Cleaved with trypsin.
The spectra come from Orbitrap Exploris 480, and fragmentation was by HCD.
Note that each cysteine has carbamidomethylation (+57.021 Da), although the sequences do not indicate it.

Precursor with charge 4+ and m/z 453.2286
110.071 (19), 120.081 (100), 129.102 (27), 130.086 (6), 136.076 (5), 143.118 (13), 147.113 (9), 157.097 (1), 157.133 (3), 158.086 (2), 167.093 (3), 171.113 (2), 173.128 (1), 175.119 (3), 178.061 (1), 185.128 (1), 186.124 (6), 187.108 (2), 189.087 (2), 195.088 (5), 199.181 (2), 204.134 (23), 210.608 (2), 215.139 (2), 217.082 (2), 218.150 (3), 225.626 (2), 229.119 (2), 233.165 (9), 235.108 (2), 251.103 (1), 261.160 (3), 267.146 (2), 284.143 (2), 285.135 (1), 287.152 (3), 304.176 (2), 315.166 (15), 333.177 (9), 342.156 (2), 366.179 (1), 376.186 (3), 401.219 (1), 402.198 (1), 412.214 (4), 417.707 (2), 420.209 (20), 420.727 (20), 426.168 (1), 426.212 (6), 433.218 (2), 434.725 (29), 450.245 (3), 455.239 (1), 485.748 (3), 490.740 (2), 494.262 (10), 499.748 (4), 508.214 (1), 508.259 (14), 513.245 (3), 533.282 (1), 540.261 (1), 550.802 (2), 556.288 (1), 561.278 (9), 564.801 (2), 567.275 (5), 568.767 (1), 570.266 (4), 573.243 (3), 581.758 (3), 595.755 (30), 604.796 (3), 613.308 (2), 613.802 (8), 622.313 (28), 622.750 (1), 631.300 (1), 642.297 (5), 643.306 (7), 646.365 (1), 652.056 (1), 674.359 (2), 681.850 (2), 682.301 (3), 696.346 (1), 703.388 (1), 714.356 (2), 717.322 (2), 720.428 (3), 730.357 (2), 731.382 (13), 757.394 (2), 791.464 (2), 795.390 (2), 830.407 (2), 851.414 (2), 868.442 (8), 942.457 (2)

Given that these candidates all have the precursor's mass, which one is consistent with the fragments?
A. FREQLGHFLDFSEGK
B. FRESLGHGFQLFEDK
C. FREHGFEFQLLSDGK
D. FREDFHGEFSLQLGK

It's A: FREQLGHFLDFSEGK. A count of matched b and y ions gives 23 for A, 3 for B, 4 for C and 4 for D.

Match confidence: confident, 99%
Peak identities: y(1) (147.11) | y(2) (204.13) | y(3) (333.18) | y(3) 2+ (167.09) | y(4) (420.21) | y(4) 2+ (210.61) | y(5) (567.28) | y(5) 2+ (284.14) | y(6) (682.30) | y(7) (795.39) | y(8) (942.46) | y(9) 2+ (540.26) | y(10) 2+ (568.77) | b(2) (304.18) | b(3) (433.22) | b(4) (561.28) | b(5) (674.36) | b(6) (731.38) | b(7) (868.44) | b(7) 2+ (434.73) | b(8) 2+ (508.26) | b(9) 2+ (564.80) | b(10) 2+ (622.31) | y(1)-H2O (129.10) | y(1)-NH3 (130.09) | y(2)-H2O (186.12) | y(2)-NH3 (187.11) | y(3)-H2O (315.17) | y(3)-H2O 2+ (158.09) | y(4)-H2O (402.20) | b(2)-NH3 (287.15) | b(6)-NH3 (714.36) | b(7)-NH3 (851.41) | b(7)-NH3 2+ (426.21) | b(8)-NH3 2+ (499.75) | b(9)-NH3 2+ (556.29) | b(10)-H2O 2+ (613.31) | b(10)-NH3 2+ (613.80) | b(12)-H2O 2+ (730.36) | a(4) (533.28) | a(5) (646.37) | a(6) (703.39) | int. LG-CO (143.12) | int. LG (171.11) | int. SE-CO (189.09) | int. GH (195.09) | int. SE (217.08) | int. LD (229.12) | int. FL-CO (233.17) | int. FS (235.11) | int. FL (261.16) | int. HF (285.14) | int. GHF (342.16) | int. FLD (376.19) | int. LGHF (455.24) | int. HFLD (513.25) | immonium H (110.07) | immonium F (120.08)